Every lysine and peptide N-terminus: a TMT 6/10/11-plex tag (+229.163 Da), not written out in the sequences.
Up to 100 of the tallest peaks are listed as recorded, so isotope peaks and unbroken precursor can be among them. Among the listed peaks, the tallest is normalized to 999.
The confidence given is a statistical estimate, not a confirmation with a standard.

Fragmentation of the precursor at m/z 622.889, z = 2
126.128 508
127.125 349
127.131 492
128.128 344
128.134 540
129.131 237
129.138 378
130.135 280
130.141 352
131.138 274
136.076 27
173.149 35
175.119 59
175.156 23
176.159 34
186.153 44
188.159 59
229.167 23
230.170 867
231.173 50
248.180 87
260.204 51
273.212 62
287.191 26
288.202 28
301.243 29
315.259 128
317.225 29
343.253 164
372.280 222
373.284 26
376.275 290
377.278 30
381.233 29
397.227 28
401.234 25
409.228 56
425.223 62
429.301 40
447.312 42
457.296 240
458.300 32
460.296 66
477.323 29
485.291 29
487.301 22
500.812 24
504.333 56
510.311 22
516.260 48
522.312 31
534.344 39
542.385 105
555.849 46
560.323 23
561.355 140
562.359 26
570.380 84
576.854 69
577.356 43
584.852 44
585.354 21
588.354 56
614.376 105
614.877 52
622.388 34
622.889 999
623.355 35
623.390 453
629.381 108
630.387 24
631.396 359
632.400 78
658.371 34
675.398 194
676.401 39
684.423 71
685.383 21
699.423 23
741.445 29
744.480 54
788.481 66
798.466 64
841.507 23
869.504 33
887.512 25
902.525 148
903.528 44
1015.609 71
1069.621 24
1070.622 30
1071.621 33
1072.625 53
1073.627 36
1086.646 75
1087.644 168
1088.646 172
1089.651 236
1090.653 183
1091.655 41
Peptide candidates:
* LNINNAK (confidence 0.60)
* NLINNAK (confidence 0.15)
* something unlisted (confidence 0.25)
Measured neutral mass: 1243.763 Da
Annotation for the first candidate: precursor++ = 622.89; whole tag = 230.17; tag reporter = 128.13; tag reporter = 126.13; tag reporter = 127.13; precursor++ M+1 = 623.39; tag reporter = 129.14; tag reporter = 130.14; tag reporter = 127.13; tag reporter = 128.13; y1+ = 376.28; tag reporter = 130.14; tag reporter = 131.14; b2+ = 457.30; tag reporter = 129.13; y4+ = 675.40; b1+ = 343.25; y6+ = 902.53; y3+ = 561.36; a1+ = 315.26; a3+ = 542.39; precursor-NH3++ = 614.38; b3+ = 570.38; b4+ = 684.42; y5+ = 788.48; b5+ = 798.47; precursor-NH3++ M+1 = 614.88; whole tag M+1 = 231.17; y6+ M+1 = 903.53; y2+ = 447.31; a2+ = 429.30; y4+ M+1 = 676.40; y4-NH3+ = 658.37; b6+ = 869.50; b2+ M+1 = 458.30; y1+ M+1 = 377.28; y3+ M+1 = 562.36; a6+ = 841.51

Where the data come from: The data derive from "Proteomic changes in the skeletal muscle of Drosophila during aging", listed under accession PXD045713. organism=Drosophila melanogaster. Recorded for this sample: run type: fraction series; strain: w1118; material: thorax (skeletal muscle), male; mixed conditions: age 1 week and 8 weeks; fraction: 6. The peptides result from digestion with trypsin. Recorded with HCD fragmentation (instrument: Orbitrap Fusion).